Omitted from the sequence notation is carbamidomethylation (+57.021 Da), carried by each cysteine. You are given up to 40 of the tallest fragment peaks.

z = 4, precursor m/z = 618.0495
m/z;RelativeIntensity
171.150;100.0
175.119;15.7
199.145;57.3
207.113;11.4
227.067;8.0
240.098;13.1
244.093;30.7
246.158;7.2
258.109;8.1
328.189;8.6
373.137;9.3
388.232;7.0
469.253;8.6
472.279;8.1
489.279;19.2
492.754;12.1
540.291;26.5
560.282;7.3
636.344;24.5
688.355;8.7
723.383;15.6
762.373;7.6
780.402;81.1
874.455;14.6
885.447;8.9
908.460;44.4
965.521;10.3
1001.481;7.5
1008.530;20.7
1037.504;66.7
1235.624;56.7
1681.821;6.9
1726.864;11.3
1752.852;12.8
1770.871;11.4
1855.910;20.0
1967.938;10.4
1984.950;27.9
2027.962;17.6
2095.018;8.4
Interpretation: VVDQEEADGRFNTPEAK[Carbamyl]AANHK, 0.35
Observed mass: 2468.169 Da
Peak assignments: 469.253 (y4+); 540.291 (y5+); 1008.530 (y9+); 885.447 (y16++); 2027.962 (y18+); 199.145 (b2+); 1681.821 (y15-NH3+); 1752.852 (y16-NH3+); 171.150 (a2+); 244.093 (int ADG); 373.137 (int DQE)

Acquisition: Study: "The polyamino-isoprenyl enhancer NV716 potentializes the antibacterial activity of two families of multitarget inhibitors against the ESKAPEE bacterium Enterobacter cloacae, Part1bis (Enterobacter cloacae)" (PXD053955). Sample origin: Enterobacter cloacae. Recorded for this sample: strain: ATCC 23355; material: cell lysate; extract: streptavidin enrichment of click-labelled proteins. Protein cleavage by trypsin. MS/MS acquired on Q Exactive Plus. Charge deconvolution was applied to those fragments whose charge was readable.